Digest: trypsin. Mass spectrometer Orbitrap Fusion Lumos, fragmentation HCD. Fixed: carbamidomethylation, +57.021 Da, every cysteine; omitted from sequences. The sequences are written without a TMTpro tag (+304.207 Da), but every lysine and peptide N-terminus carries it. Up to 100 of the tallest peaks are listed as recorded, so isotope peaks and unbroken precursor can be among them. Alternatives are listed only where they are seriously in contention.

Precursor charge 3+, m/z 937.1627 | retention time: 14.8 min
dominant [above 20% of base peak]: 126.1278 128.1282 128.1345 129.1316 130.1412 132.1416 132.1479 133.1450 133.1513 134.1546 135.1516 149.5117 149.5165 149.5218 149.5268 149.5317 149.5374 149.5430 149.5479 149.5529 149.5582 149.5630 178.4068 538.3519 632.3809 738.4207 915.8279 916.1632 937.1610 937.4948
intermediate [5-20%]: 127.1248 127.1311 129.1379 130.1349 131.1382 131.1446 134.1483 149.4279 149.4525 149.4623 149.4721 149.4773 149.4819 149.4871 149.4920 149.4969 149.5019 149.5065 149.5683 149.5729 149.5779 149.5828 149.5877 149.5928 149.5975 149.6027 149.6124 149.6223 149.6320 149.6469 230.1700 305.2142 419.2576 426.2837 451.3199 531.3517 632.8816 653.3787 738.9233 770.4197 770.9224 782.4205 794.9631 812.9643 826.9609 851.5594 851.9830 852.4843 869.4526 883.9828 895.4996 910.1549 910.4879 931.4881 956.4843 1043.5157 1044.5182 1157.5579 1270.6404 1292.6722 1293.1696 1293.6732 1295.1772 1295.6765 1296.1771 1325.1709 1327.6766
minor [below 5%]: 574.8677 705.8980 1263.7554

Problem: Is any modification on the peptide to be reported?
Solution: Yes (oxidation on M7).

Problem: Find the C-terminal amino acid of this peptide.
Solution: K = lysine.

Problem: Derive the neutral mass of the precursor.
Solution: The m/z less the proton mass (1.00728), all multiplied by 3, is 2808.466 Da.

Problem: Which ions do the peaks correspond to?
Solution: 451.3199: y1, 538.3519: y2, 653.3787: y3, 782.4205: y4, 869.4526: y5, 956.4843: y6, 1043.5157: y7, 1157.5579: y8, 1270.6404: y9, 419.2576: b1, 851.5594: b2, 426.2837: b2^2, 531.3517: b4^2, 574.8677: b5^2, 1263.7554: b6, 632.3809: b6^2, 705.8980: b7^2, 770.4197: b8^2, 826.9609: b9^2, 883.9828: b10^2, 915.8279: precursor-64^3, 931.4881: precursor-17^3, 937.1610: precursor^3, 305.2142: tag ion, 126.1278: reporter ion, 127.1248: reporter ion, 127.1311: reporter ion, 128.1282: reporter ion, 128.1345: reporter ion, 129.1316: reporter ion, 129.1379: reporter ion, 130.1349: reporter ion, 130.1412: reporter ion, 131.1382: reporter ion, 131.1446: reporter ion, 132.1416: reporter ion, 132.1479: reporter ion, 133.1450: reporter ion, 133.1513: reporter ion, 134.1483: reporter ion, 134.1546: reporter ion, 135.1516: reporter ion, 632.8816: b6^2 M+1, 770.9224: b8^2 M+1, 916.1632: precursor-64^3 M+1, 937.4948: precursor^3 M+1, 1044.5182: y7 M+1

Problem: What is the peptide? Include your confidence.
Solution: NKPLSDM(ox)ELNSSSEDSK
How sure: high, 99%

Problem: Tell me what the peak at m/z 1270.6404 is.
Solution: What appears at m/z 1270.6404 is y9, namely the last 9 residues (LNSSSEDSK), charge 1+.

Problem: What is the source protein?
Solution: Zinc finger protein 609 (ZNF609, O15014), residues 442 to 458.

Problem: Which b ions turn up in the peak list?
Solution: b1, b2, b4, b5, b6, b7, b8, b9 and b10.